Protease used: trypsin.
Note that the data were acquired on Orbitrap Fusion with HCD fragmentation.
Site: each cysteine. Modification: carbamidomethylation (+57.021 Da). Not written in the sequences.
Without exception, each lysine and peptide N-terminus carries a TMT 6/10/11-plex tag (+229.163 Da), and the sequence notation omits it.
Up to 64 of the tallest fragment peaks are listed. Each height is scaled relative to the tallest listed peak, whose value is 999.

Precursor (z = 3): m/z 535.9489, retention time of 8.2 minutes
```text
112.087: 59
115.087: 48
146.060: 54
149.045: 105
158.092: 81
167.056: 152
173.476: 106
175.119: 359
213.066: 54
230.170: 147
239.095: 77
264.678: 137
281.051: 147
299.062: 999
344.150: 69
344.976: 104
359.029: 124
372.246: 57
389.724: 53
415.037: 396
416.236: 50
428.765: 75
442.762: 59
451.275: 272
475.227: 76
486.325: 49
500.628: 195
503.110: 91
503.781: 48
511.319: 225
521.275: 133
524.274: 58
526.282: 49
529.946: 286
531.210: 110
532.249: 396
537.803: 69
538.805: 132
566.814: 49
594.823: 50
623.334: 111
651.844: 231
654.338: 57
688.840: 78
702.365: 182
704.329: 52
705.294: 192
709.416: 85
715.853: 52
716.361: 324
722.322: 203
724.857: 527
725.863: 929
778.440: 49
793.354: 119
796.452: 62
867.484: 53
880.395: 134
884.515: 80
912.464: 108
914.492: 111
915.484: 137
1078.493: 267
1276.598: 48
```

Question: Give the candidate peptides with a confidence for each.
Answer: AARPTSAW(+3.99)GGGGER - very likely

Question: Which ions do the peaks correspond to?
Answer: [(532.249, "y6"), (175.119, "y1"), (716.361, "b13^2+"), (529.946, "p-18^3+"), (1078.493, "y11"), (651.844, "b12^2+"), (511.319, "b3-17"), (722.322, "y7"), (705.294, "y7-17"), (230.170, "tag ion"), (264.678, "b3^2+"), (880.395, "y9"), (793.354, "y8"), (623.334, "b11^2+"), (709.416, "b5-17"), (158.092, "y1-17"), (884.515, "b7"), (475.227, "y5"), (537.803, "b8^2+"), (796.452, "b6-17"), (442.762, "b7^2+"), (112.087, "Imm-R-17"), (372.246, "b2"), (867.484, "b7-17"), (594.823, "b10^2+")]

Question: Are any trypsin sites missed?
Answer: It has none.

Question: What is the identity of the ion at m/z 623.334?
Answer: m/z: 623.334 | Ion: b11^2+ | Description: the first 11 residues (AARPTSAWGGG), charge 2+

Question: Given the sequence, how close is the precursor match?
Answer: From the calculated m/z, 535.9480, an error of +1.7 ppm follows.